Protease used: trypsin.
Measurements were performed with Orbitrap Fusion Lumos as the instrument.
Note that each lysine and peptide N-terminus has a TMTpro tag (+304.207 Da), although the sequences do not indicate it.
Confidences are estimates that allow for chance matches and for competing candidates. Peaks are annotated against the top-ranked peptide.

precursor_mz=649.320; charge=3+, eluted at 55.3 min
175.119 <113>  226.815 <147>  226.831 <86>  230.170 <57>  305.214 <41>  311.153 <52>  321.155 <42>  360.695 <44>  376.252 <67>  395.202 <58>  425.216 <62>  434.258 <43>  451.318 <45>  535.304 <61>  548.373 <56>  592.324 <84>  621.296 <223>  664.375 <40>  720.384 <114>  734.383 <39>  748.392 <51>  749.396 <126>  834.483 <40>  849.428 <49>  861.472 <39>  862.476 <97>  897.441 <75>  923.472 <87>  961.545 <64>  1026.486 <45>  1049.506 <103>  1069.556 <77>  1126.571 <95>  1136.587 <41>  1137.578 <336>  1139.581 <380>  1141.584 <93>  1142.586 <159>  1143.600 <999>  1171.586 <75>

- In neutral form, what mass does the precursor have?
  (m/z − 1.00728) × 3 = 1944.938 Da.

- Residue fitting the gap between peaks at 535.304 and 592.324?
  Delta = 57.020; match: glycine (G) (residue mass 57.021).

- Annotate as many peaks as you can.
  175.119 = y1 +R, 395.202 = y3 +GY, 621.296 = y5 +PE, 311.153 = y5^2, 734.383 = y6 +L, 897.441 = y7 +Y, 1026.486 = y8 +E, 434.258 = b1 +E, 535.304 = b2 +T, 592.324 = b3 +G, 720.384 = b4 +Q, 849.428 = b5 +E, 1049.506 = b7 +AE, 321.155 = y2-NH3, 305.214 = tag ion

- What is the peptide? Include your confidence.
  {"ETGQEAEYLPEGYR": "secure"}
Probably co-isolated: AQMGGLVYR (2+), giving 664.375 = y6, 749.396 = b5, 862.476 = b6, 923.472 = y8, 961.545 = b7